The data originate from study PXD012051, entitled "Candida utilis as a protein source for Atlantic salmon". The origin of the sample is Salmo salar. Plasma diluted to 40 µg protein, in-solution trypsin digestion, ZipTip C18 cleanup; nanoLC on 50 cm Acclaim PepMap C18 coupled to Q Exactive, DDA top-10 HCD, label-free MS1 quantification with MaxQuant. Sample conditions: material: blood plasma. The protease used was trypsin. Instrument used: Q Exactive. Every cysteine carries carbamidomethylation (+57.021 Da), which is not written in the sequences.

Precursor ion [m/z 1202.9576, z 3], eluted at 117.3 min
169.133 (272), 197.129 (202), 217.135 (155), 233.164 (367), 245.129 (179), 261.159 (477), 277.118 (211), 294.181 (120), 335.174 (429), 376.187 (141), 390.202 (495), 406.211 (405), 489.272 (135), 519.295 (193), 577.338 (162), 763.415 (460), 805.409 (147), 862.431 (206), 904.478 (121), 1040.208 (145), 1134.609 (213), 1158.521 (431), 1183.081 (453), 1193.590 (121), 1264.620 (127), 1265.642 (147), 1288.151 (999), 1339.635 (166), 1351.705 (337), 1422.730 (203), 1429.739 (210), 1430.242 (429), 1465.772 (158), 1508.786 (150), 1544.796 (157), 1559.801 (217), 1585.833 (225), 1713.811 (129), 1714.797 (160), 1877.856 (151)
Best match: no confident match
Measured neutral mass: 3605.851 Da